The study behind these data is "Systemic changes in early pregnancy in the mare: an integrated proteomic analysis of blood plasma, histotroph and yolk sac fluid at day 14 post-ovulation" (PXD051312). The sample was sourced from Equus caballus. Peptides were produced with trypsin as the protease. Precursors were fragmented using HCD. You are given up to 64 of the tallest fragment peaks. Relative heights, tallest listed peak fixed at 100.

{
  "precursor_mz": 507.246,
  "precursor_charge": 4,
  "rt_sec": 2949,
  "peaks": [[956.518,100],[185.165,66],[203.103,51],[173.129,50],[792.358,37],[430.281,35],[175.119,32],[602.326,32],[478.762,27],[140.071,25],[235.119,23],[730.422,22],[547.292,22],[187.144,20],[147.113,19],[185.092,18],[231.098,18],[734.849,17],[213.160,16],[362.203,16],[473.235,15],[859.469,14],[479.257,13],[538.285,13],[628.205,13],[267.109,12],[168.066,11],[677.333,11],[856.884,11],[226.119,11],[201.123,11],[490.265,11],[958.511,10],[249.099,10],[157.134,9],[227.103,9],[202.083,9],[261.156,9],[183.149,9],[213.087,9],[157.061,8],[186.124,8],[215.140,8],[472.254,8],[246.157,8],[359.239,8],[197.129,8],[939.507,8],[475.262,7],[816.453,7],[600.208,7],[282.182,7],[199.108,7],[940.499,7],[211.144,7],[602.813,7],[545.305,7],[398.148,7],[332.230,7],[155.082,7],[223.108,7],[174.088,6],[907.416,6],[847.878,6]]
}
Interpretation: VLTEDDMEHPEKGDAIAR 99%
Chemical formula: C84H136N24O32S
Calculated mass: 2024.9473 Da
Explained intensity: 66%
Precursor neutral mass: 2024.955 Da
Order not shown by the fragments: V1-L2, M7-E8
Fragment annotation:
175.119  y1
185.165  a2
186.124  internal KG
187.144  internal LT-CO
197.129  internal LT-H2O
199.108  internal PE-CO
203.103  internal TE-CO
213.087  internal TE-H2O
213.160  b2
215.140  internal LT
227.103  internal PE
231.098  internal TE
235.119  internal HP
246.157  y2
249.099  internal EH-H2O
267.109  internal EH
359.239  y3
398.148  internal MEH
430.281  y4
478.762  y9^2+
538.285  y10-H2O^2+
545.305  y5
547.292  y10^2+
602.326  y6
602.813  y11-H2O^2+
677.333  y12^2+
730.422  y7
734.849  y13^2+
792.358  y14^2+
847.878  y15-H2O^2+
856.884  y15^2+
859.469  y8
956.518  y9